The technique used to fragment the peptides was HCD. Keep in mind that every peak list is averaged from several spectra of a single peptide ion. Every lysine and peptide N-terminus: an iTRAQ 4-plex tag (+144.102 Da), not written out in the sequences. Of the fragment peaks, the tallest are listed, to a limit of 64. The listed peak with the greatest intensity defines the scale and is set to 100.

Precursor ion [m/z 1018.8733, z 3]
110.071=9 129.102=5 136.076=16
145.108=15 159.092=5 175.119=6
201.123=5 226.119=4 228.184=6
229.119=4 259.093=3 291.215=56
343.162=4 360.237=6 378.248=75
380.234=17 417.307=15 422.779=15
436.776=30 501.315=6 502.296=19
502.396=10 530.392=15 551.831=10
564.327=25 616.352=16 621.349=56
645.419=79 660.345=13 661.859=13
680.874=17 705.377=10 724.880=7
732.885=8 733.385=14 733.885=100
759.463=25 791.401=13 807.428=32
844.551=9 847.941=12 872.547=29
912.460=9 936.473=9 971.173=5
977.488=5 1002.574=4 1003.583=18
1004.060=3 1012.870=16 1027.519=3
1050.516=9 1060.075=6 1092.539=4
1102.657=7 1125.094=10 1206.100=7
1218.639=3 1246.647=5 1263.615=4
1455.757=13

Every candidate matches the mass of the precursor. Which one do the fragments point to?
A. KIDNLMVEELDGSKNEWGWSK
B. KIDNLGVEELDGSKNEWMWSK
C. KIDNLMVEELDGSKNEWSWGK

A, which is KIDNLMVEELDGSKNEWGWSK.

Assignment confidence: 0.99
Peak assignments: cleaved tag 145.108; imm W 159.092; int ID-CO 201.123; int ID 229.119; int EE 259.093; y1 291.215; int IDN 343.162; y2-H2O 360.237; y2 378.248; b4++ 380.234; b1 417.307; b5++ 436.776; b6++ 502.296; a2 502.396; b2 530.392; b7++ 551.831; y3 564.327; b8++ 616.352; y4 621.349; b3 645.419; y8++ 661.859; b9++ 680.874; y9++ 705.377; y10-H2O++ 724.880; y10++ 733.885; b4 759.463; y11++ 791.401; y5 807.428; a5 844.551; y12++ 847.941; b5 872.547; y13++ 912.460; y6 936.473; b6 1003.583; precursor-H2O+++ 1012.870; y7 1050.516; b15++ 1060.075; b7 1102.657